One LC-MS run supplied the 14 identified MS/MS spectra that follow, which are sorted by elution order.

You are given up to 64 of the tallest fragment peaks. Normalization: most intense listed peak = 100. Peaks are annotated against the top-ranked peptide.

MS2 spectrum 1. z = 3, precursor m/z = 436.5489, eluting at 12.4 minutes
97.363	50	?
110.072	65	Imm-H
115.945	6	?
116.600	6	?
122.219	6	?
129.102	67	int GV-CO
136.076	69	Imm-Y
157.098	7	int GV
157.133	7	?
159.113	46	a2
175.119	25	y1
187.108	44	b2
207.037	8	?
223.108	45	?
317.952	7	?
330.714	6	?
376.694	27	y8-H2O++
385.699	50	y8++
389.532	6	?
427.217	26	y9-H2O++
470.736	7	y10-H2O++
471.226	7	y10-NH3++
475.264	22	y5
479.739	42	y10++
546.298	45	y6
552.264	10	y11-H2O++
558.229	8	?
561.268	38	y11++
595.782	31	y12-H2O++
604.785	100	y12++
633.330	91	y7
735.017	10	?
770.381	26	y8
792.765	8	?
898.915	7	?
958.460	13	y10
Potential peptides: {"VSYSTHSAGGVSR": "99%"}
Molecular formula: C54H86N18O20
Intensity explained: 83%
Backbone bonds with an ion: 8 of 12
Neutral mass: 1306.625 Da
Order not fixed by the main ion series: S4-T5, G9-S12

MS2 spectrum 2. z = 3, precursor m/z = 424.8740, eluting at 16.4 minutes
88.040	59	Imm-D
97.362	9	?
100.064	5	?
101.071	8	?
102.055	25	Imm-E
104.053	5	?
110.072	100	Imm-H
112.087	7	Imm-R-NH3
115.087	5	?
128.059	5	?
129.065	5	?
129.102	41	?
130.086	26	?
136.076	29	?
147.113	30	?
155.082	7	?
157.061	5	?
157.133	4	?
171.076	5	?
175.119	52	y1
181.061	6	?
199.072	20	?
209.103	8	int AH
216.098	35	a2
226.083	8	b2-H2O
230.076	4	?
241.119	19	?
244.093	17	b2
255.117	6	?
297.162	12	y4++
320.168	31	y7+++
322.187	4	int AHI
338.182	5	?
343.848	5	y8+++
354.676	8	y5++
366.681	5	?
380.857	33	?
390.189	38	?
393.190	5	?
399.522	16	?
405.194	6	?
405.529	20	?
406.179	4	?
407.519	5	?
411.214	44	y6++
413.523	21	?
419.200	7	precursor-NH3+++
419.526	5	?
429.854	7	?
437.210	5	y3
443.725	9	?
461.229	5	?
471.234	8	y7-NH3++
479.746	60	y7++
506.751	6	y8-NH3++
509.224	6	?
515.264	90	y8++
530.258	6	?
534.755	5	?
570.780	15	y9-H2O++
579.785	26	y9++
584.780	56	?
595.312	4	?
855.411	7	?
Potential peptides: {"NEAHIDRFDR": "99%"}
Molecular formula: C53H81N19O18
Intensity explained: 55%
Backbone bonds with an ion: 8 of 9
Neutral mass: 1271.600 Da
Order not fixed by the main ion series: F8-D9

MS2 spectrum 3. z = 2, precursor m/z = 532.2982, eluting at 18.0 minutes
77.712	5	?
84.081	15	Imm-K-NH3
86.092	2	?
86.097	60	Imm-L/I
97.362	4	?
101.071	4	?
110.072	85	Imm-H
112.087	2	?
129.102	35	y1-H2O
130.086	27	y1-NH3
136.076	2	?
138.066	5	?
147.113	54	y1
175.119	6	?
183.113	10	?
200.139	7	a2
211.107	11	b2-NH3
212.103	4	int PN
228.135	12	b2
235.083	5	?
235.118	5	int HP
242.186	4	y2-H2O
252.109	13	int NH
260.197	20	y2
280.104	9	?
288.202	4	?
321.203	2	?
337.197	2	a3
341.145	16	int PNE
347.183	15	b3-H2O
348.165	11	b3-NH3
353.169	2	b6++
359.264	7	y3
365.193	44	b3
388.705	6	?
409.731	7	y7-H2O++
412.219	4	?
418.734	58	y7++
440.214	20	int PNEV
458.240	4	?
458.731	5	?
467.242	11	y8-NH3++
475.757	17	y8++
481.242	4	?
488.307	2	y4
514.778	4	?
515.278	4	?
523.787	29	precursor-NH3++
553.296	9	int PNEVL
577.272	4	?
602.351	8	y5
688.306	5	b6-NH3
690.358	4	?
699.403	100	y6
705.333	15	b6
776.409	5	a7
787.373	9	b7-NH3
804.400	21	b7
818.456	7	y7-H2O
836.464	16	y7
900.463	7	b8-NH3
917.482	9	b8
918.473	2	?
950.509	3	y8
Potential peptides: {"LNHPNEVLK": "99%"}
Molecular formula: C47H78N14O14
Intensity explained: 89%
Backbone bonds with an ion: 8 of 8
Neutral mass: 1062.582 Da
Order not fixed by the main ion series: none

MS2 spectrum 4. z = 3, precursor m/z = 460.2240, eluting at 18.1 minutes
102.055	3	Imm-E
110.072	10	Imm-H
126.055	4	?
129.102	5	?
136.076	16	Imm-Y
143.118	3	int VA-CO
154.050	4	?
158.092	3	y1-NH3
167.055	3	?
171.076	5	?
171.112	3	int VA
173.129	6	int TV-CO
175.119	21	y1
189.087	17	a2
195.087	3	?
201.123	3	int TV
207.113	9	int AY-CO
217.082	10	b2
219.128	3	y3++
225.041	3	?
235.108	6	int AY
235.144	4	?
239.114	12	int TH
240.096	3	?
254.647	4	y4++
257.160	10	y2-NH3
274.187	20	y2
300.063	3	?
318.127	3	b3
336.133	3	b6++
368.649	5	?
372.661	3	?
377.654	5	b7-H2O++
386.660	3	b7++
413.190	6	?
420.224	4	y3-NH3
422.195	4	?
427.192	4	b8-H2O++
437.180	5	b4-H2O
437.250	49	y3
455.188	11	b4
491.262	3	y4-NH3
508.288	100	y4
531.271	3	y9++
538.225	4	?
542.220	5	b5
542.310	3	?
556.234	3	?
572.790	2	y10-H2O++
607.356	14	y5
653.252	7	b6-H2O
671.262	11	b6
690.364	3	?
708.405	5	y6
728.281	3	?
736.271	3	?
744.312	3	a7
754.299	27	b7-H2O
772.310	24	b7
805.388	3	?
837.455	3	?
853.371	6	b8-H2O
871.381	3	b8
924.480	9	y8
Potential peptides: {"SETHSETVAYVR": "99%"}
Molecular formula: C58H91N17O22
Intensity explained: 86%
Backbone bonds with an ion: 10 of 11
Neutral mass: 1377.650 Da
Order not fixed by the main ion series: S1-E2

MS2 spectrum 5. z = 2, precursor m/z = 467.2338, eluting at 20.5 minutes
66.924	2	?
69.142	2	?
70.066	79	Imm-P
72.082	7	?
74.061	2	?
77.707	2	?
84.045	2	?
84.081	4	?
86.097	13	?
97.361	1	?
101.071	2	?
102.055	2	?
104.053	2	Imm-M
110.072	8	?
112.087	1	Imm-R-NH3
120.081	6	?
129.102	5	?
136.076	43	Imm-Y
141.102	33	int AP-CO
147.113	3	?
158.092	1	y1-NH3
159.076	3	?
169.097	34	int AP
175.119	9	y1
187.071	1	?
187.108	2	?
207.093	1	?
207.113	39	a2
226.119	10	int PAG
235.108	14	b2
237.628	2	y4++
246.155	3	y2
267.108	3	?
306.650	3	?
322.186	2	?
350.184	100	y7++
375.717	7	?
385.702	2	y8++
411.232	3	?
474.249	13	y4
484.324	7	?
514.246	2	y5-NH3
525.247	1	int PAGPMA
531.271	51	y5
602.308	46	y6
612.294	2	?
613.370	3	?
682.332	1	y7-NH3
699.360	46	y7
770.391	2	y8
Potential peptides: {"YAPAGPMAR": "99%"}
Molecular formula: C41H64N12O11S
Intensity explained: 85%
Backbone bonds with an ion: 7 of 8
Neutral mass: 932.453 Da
Order not fixed by the main ion series: P6-M7

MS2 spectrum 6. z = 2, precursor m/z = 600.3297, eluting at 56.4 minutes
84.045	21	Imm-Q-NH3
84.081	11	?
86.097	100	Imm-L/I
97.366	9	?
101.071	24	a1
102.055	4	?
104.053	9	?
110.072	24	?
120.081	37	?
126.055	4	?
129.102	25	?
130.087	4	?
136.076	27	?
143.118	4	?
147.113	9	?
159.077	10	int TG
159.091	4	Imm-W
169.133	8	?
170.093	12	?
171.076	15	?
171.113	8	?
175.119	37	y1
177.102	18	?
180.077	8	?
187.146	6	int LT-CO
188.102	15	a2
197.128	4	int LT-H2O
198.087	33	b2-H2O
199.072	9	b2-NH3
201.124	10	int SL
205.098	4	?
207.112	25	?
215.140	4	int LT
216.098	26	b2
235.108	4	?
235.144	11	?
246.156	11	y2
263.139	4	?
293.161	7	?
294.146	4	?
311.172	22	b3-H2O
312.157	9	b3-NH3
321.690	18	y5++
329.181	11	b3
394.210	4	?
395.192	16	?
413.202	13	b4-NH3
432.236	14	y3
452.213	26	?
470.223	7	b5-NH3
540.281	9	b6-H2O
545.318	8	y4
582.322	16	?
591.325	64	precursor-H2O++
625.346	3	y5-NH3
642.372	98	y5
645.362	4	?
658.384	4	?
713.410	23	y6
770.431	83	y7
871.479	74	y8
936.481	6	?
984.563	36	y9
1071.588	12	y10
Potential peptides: {"QSLTGAPLWAR": "99%"}
Molecular formula: C54H86N16O15
Intensity explained: 69%
Backbone bonds with an ion: 10 of 10
Neutral mass: 1198.645 Da
Order not fixed by the main ion series: none

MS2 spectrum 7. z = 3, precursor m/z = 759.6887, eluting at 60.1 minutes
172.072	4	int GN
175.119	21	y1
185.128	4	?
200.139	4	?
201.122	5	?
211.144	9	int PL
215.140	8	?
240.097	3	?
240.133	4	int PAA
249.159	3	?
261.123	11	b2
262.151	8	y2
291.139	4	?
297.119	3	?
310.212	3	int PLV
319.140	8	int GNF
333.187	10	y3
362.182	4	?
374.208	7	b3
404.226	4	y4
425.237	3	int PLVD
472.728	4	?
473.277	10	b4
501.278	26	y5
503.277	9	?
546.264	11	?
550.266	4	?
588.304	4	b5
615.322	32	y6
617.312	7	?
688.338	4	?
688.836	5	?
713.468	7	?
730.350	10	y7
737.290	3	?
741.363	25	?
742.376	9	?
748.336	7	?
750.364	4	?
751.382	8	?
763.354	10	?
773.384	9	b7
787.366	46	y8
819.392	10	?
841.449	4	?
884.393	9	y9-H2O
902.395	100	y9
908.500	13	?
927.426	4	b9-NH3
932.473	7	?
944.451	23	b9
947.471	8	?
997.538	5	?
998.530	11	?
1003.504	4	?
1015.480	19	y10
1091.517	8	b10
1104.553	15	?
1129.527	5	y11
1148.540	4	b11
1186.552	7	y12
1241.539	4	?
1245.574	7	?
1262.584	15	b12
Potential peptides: {"YPLVDGQGNFGNIDGDNPAASR": "98%"}
Molecular formula: C97H145N29O35
Intensity explained: 64%
Backbone bonds with an ion: 18 of 21
Neutral mass: 2276.044 Da
Order not fixed by the main ion series: Y1-P2, G6-Q7, G8-N9

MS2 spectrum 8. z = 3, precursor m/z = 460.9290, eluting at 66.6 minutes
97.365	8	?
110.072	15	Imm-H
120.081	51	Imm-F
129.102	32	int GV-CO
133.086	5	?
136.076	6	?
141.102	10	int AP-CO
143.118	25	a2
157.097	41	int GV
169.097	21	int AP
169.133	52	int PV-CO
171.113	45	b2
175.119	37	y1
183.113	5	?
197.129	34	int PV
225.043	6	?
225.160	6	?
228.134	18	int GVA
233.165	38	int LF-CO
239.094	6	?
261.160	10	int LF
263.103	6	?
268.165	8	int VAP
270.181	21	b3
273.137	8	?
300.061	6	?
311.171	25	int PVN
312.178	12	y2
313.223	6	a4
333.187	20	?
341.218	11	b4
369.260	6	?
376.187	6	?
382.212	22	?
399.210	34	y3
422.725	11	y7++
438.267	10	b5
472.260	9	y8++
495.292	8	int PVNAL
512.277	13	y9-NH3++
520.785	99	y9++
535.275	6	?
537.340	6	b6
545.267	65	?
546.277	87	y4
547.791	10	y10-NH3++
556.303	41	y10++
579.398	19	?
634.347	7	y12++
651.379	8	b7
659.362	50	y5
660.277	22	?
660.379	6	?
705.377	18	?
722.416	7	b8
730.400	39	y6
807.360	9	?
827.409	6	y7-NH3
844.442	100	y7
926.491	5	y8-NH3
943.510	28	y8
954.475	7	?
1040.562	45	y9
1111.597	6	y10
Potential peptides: {"IGVAPVNALFSHR": "99%"}
Molecular formula: C63H101N19O16
Intensity explained: 81%
Backbone bonds with an ion: 12 of 12
Neutral mass: 1379.765 Da
Order not fixed by the main ion series: none

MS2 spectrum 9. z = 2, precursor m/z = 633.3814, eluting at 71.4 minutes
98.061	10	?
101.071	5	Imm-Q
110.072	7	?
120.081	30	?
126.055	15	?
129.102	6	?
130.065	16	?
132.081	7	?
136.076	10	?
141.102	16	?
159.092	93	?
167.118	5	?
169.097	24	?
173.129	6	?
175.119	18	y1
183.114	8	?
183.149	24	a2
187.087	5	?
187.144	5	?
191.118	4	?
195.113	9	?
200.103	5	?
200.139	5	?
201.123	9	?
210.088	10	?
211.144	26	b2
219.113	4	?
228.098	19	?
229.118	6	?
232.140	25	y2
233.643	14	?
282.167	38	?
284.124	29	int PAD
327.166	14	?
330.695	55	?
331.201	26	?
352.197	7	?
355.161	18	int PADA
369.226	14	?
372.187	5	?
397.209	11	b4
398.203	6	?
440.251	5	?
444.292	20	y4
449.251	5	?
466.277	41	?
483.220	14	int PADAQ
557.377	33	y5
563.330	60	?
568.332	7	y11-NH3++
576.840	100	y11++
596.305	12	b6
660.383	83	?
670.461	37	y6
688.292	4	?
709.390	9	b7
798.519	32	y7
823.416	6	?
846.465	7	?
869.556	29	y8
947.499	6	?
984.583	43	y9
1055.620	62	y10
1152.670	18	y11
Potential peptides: {"LPADAQILLVGR": "99%"}
Molecular formula: C57H100N16O16
Intensity explained: 44%
Backbone bonds with an ion: 10 of 11
Neutral mass: 1264.748 Da
Order not fixed by the main ion series: L9-V10
Likely interfering peptide: GSTVAFDGDVTWPPPPPR (3+, m/z 632.65): y3 369.226, y4 466.277, y5 563.330, y6 660.383, y7 846.465

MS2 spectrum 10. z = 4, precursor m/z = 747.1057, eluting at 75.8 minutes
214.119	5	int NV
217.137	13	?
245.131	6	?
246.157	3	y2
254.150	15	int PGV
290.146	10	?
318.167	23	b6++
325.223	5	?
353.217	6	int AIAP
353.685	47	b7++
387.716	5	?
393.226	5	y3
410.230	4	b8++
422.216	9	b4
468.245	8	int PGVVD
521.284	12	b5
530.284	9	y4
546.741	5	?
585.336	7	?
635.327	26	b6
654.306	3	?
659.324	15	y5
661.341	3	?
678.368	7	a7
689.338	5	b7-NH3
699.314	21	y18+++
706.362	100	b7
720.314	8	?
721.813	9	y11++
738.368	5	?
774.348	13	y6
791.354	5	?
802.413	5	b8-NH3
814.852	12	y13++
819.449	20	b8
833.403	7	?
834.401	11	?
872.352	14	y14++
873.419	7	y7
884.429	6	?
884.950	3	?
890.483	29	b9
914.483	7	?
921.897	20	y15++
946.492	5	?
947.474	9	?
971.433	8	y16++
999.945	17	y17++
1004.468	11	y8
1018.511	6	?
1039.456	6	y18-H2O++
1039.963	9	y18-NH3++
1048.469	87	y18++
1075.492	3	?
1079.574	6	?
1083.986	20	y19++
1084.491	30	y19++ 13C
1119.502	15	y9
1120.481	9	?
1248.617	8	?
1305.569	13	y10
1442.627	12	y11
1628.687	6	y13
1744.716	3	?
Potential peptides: {"HGINVNAIAPGVVDGEHWDMVDEHFAR": "99%"}
Molecular formula: C131H193N39O40S
Intensity explained: 81%
Backbone bonds with an ion: 21 of 26
Neutral mass: 2984.394 Da
Order not fixed by the main ion series: H1-N4, G15-E16, A26-R27

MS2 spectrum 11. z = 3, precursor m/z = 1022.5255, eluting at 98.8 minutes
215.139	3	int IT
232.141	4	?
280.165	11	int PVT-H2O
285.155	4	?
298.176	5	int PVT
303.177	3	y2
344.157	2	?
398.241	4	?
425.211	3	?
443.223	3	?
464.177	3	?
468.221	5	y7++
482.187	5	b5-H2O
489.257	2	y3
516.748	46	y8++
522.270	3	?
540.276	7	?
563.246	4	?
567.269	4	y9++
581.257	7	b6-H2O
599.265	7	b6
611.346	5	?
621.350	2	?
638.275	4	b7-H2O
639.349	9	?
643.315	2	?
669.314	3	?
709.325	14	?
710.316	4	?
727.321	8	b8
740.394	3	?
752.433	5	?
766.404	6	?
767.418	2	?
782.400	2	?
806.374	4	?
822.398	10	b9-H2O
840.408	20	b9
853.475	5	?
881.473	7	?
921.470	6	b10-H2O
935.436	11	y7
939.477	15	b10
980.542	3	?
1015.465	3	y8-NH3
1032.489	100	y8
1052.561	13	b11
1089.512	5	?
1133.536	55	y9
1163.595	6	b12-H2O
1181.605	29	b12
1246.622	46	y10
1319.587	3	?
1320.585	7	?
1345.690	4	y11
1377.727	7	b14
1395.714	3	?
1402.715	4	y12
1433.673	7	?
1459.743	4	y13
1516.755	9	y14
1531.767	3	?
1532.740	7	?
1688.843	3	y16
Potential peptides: {"EGPDTVGAIVLEPVTAGGGVITPPEGYWQR": "99%"}
Molecular formula: C138H213N35O44
Intensity explained: 75%
Backbone bonds with an ion: 17 of 29
Neutral mass: 3064.555 Da
Order not fixed by the main ion series: E1-V6, G7-A8, P13-V14, T15-A16, P24-Y27, Q29-R30

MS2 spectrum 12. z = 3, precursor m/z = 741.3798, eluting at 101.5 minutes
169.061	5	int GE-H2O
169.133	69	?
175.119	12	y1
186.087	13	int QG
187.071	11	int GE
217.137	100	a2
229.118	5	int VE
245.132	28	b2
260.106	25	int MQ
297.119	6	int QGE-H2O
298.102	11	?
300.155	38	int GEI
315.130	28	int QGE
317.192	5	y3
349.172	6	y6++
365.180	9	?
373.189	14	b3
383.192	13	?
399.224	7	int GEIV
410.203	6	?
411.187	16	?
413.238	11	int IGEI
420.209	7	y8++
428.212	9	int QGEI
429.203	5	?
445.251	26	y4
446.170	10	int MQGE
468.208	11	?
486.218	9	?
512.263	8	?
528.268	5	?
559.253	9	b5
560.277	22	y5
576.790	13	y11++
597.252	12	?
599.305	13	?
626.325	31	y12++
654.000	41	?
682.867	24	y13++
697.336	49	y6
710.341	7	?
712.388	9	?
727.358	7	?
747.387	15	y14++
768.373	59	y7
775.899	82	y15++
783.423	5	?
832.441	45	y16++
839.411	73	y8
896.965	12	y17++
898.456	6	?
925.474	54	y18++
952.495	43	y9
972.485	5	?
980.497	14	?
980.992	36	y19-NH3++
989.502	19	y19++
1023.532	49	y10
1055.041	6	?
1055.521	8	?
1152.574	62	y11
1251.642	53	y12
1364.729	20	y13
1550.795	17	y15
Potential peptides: {"IMQGEIGEIVEALAAHDQAAR": "99%"}
Molecular formula: C94H156N28O32S
Intensity explained: 80%
Backbone bonds with an ion: 18 of 20
Neutral mass: 2221.118 Da
Order not fixed by the main ion series: I1-M2

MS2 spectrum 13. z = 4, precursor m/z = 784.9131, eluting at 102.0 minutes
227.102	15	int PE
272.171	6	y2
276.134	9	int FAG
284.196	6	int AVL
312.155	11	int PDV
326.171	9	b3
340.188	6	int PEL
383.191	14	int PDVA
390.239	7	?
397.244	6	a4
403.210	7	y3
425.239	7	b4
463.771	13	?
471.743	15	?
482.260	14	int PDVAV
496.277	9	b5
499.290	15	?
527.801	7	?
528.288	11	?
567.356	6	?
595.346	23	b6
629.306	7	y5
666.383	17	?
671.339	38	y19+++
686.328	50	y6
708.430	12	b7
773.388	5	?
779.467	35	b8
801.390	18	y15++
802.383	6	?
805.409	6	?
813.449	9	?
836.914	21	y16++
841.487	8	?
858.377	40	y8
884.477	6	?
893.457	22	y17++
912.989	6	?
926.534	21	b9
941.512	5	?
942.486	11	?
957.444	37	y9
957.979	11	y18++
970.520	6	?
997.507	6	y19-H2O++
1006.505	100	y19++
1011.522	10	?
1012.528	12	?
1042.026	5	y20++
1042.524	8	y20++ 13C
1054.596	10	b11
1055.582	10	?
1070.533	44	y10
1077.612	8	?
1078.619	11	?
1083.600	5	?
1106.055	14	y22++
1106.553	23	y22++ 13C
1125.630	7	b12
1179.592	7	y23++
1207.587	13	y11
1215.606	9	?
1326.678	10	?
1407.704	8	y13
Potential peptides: {"LPDVAVLAFAGAPELAGHSLHIVGDGPEMPR": "98%"}
Molecular formula: C141H222N38O41S
Intensity explained: 75%
Backbone bonds with an ion: 22 of 30
Neutral mass: 3135.623 Da
Order not fixed by the main ion series: L1-D3, A10-G11, G17-H18, S19-L20, G24-D25, P27-E28, P30-R31

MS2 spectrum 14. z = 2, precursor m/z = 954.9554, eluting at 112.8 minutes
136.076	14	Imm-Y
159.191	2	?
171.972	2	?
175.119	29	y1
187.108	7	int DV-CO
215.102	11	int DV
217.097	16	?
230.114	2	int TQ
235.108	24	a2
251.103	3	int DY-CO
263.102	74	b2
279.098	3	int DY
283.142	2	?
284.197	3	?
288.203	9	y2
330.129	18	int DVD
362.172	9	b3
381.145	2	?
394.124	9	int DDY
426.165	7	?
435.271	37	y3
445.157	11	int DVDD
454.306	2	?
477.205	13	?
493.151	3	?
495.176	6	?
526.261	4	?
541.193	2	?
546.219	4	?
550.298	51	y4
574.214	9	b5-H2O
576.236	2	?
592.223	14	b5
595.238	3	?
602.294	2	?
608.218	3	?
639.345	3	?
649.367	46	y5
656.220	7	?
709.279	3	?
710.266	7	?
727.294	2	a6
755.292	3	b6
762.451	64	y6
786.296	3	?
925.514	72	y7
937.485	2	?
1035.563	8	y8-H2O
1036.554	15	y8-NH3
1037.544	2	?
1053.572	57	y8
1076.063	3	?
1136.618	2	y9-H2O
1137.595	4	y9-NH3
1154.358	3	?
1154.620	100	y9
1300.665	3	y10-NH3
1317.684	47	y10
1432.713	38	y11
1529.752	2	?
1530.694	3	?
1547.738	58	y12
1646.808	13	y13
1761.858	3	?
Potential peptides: {"FDVDDYTQYLVDFIR": "99%"}
Molecular formula: C89H125N19O28
Intensity explained: 88%
Backbone bonds with an ion: 13 of 14
Neutral mass: 1907.896 Da
Order not fixed by the main ion series: F1-D2

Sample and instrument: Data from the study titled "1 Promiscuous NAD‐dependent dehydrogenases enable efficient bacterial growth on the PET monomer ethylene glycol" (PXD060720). Derived from Paracoccus denitrificans SD1. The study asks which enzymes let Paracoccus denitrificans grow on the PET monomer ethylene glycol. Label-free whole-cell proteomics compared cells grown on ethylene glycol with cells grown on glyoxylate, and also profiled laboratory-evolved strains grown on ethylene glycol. Proteins were subjected to digestion with trypsin. The measurements used Orbitrap Exploris 480 as the mass spectrometer and HCD for fragmentation.